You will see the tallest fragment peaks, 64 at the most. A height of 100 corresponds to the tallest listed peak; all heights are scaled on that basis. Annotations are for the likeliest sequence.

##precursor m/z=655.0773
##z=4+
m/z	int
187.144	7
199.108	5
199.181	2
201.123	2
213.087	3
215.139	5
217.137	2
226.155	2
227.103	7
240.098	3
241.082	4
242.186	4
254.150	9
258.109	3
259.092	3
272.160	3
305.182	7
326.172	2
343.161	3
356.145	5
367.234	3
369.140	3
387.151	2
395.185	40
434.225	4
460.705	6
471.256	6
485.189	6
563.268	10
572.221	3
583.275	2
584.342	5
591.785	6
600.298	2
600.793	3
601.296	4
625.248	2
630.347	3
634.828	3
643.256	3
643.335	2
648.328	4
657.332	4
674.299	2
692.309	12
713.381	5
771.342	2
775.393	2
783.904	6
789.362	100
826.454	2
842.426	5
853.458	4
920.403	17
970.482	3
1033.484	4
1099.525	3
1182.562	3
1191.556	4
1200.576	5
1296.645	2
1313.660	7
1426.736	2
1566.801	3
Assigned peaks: {"305.182": "y3 +SAK", "434.225": "y4 +E", "563.268": "y5 +E", "692.309": "y6 +E", "789.362": "y7 +P", "395.185": "y7^2+", "920.403": "y8 +M", "460.705": "y8^2+", "1033.484": "y9 +I", "1191.556": "y11 +GT", "242.186": "b2 +LK", "471.256": "b4 +ND", "584.342": "b5 +I", "713.381": "b6 +E", "842.426": "b7 +E", "970.482": "b8 +Q", "1099.525": "b9 +E", "1200.576": "b10 +T", "600.793": "b10^2+", "1313.660": "b11 +L", "657.332": "b11^2+", "1426.736": "b12 +L", "201.123": "y2-17", "674.299": "y6-18", "1182.562": "b10-18", "591.785": "b10-18^2+", "648.328": "b11-18^2+", "1566.801": "b14-18", "783.904": "b14-18^2+", "187.144": "internal-TL-28", "199.108": "internal-PE-28", "215.139": "internal-TL", "227.103": "internal-PE", "240.098": "internal-EQ-18", "241.082": "internal-EE-18", "254.150": "internal-LGT-18", "258.109": "internal-EQ", "259.092": "internal-EE", "272.160": "internal-LGT", "343.161": "internal-NDI", "356.145": "internal-PEE", "369.140": "internal-EEQ-18", "387.151": "internal-EEQ", "485.189": "internal-PEEE", "572.221": "internal-PEEES", "643.256": "internal-PEEESA", "601.296": "b10^2+ 13C"}
Rank 1: LKNDIEEQETLLGTIMPEEESAK
Estimated probability: 99%
Next best: nothing close
Elemental formula: C111H185N27O43S | Monoisotopic mass: 2616.2840 Da | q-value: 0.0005 | Source protein: DNA repair protein RAD50 (RAD50, Q92878) | Location: 764-786 | Order not shown by the fragments: L1-K2, N3-D4, G13-T14, S21-K23

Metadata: The biological source of the sample is Homo sapiens. MRN (Expi293F) with 80 bp dsDNA, ATP and ATM crosslinked with BS3, SDS-PAGE, in-gel trypsin digestion, C18 StageTips; EASY-nLC 1200 55 cm C18 column, Orbitrap Exploris 480 DDA top10, stepped HCD; xiSEARCH crosslink search. Conditions of this sample: material: purified recombinant MRN complex with ATM and DNA; strain: Expi293F (expression host); treatment: BS3 crosslinking with 80 bp dsDNA, ATP and ATM; extract: in-gel trypsin digest. The proteins had been digested by trypsin. Spectra were acquired on Orbitrap Exploris 480. Fragment peaks have been charge-reduced to 1+ wherever their charge could be determined.